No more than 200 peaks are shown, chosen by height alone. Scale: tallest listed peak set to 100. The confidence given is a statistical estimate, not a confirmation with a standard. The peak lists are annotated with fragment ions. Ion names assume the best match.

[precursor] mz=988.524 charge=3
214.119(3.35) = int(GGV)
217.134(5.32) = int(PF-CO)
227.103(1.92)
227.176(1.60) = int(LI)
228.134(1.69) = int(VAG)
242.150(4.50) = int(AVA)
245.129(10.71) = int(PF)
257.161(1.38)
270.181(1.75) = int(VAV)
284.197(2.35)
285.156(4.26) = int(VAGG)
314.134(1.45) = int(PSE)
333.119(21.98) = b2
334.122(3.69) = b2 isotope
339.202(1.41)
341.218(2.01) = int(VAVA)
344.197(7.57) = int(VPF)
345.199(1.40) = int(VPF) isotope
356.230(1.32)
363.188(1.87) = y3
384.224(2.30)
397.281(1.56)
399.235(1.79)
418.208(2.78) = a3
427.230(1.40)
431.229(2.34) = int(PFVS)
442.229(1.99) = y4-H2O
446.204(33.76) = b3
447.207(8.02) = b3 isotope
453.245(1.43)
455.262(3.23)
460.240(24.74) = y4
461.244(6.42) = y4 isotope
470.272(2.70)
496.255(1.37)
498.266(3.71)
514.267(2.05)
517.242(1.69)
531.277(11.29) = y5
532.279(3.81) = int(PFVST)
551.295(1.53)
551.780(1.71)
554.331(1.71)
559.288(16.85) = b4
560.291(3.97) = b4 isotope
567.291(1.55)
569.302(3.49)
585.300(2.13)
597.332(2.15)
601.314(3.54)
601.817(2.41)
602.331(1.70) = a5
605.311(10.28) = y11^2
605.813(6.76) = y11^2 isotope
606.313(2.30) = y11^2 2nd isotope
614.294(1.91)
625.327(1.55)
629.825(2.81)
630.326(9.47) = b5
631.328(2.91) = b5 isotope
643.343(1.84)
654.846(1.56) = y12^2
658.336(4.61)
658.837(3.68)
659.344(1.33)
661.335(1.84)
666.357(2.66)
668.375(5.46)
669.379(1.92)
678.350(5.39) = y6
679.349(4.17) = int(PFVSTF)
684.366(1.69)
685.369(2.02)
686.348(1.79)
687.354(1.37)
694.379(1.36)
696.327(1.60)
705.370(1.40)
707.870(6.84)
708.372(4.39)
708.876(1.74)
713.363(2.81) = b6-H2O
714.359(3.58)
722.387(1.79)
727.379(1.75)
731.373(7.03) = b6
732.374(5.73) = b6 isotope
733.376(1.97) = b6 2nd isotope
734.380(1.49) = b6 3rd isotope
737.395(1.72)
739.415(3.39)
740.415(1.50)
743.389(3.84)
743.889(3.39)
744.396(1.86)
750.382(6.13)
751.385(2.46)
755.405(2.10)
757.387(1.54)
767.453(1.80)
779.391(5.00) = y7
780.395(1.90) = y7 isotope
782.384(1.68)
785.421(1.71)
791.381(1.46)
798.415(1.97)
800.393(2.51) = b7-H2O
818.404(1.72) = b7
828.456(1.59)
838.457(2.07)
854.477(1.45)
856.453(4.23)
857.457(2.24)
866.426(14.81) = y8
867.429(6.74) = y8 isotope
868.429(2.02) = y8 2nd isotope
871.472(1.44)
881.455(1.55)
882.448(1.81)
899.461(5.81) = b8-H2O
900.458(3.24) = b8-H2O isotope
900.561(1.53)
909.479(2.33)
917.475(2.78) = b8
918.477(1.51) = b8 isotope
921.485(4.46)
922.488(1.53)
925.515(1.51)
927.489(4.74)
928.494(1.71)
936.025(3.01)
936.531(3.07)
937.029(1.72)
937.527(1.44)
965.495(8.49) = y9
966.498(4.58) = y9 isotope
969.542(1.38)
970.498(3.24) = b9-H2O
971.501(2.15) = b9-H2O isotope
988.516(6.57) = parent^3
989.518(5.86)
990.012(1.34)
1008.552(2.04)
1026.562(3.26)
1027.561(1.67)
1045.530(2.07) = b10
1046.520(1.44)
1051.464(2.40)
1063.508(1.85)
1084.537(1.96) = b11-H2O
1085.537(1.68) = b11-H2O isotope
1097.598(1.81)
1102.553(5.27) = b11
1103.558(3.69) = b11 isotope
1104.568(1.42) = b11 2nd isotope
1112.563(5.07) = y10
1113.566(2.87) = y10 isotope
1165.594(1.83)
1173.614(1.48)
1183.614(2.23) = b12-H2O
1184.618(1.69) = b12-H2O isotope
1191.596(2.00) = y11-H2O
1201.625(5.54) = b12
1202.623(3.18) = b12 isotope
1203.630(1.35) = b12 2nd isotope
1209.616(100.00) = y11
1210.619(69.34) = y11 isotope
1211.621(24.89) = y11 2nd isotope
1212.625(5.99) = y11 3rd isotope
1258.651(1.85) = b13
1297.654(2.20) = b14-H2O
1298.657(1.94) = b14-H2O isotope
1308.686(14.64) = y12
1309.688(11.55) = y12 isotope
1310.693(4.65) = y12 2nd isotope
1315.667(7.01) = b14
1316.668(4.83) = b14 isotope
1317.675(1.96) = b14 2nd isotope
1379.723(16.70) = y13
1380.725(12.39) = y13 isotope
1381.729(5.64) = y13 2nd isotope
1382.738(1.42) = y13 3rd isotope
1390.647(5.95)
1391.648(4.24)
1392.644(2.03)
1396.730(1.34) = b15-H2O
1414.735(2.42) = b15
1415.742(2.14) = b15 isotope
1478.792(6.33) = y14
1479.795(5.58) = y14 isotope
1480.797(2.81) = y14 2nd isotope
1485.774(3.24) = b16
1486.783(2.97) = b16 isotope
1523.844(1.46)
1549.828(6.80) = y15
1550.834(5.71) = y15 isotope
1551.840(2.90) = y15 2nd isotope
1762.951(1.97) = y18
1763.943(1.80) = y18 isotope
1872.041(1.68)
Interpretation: NW(diox)LIATSVAGGVGGVAVAVPFVSTFAPSEK
ID confidence: 0.90
Next best: none
PTMs: dioxidation on W2
Formula: C136H211N33O41
Calculated mass: 2962.5440 Da
Intensity explained: 75%
Bonds covered: 25 of 29
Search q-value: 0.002
Protein: Ubiquinol-cytochrome c reductase iron-sulfur subunit (qcrA, Q0K6A5)
Location: 16-45
Observed mass: 2962.550 Da
Order not fixed by the main ion series: N1-W2, A9-G10, S28-K30

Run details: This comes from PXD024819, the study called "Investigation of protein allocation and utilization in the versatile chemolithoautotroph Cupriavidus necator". Sample: Cupriavidus necator H16. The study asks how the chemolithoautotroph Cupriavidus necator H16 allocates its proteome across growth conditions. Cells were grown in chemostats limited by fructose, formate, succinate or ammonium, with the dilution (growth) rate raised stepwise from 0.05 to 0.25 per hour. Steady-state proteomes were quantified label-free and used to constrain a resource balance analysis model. Recorded for this sample: strain: H16 (DSM 428); genome: GCA_000009285.2; material: whole cells; setting: chemostat steady state; medium: minimal medium, ammonium limitation (fructose carbon source); dilution rate: 0.25 per hour. Peptides were generated by digestion with trypsin. Spectra were recorded on Q Exactive HF using HCD fragmentation.